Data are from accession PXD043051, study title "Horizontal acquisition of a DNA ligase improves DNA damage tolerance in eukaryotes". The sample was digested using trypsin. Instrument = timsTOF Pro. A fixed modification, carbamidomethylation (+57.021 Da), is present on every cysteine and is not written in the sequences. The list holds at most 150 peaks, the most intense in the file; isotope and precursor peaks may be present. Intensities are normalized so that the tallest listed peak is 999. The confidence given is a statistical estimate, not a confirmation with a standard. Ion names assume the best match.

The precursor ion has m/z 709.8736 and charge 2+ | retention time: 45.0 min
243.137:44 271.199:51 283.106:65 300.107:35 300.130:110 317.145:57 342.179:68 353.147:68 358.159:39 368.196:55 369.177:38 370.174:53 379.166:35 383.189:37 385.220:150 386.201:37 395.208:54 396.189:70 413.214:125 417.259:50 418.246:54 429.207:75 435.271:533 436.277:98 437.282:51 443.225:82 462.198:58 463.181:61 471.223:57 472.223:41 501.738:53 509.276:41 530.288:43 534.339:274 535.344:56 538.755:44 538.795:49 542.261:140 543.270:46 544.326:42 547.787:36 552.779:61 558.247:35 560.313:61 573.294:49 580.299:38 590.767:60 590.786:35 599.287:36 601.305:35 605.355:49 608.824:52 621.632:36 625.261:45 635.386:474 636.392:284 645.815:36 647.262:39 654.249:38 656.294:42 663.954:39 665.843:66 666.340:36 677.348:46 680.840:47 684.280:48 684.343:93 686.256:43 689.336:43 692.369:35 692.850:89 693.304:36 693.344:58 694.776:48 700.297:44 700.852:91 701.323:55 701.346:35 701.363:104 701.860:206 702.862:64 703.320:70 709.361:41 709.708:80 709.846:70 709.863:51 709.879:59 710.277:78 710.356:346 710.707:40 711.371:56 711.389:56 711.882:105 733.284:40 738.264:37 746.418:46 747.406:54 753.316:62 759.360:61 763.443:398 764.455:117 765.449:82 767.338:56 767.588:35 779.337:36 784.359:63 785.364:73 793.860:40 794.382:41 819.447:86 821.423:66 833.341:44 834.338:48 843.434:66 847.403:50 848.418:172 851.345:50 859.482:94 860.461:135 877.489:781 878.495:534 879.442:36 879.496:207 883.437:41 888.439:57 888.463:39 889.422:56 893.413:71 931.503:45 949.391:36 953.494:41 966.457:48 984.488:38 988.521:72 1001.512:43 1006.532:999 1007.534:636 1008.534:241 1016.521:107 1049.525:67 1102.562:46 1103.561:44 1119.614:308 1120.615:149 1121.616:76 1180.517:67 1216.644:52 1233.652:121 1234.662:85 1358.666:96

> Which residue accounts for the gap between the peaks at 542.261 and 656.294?
The gap equals 114.033 and corresponds to asparagine (N), which has a residue mass of 114.043.

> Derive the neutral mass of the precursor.
Neutral mass = 2 × (m/z − 1.00728) = 1417.733 Da.

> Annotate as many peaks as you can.
b3-NH3 283.106 | b3 300.130 | int(NNL) 342.179 | a4 385.220 | b4-H2O 395.208 | b4-NH3 396.189 | b4 413.214 | y4 534.339 | y4 iso1 535.344 | b5 542.261 | y9^2+ 560.313 | y10-NH3^2+ 608.824 | y5 635.386 | y5 iso1 636.392 | b6 656.294 | y11-NH3^2+ 665.843 | y11-NH3^2+ iso1 666.340 | precursor-NH3^2+ 701.363 | y6-NH3 746.418 | y6 763.443 | b7-NH3 767.338 | b7 784.359 | y7-H2O 859.482 | y7-NH3 860.461 | y7 877.489 | y7 iso1 878.495 | y7 iso2 879.496 | y8-H2O 988.521 | y8 1006.532 | y8 iso1 1007.534 | y8 iso2 1008.534 | y9 1119.614 | y9 iso1 1120.615 | y9 iso2 1121.616 | y10-NH3 1216.644 | y10 1233.652 | y10 iso1 1234.662

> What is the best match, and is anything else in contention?
ANNLENQTIFVR 0.99

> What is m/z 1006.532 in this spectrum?
The ion y8 gives the peak at m/z 1006.532; it corresponds to the last 8 residues (ENQTIFVR), charge 1+.

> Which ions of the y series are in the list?
y4, y5, y6, y7, y8, y9 and y10.

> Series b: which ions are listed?
b3, b4, b5, b6 and b7.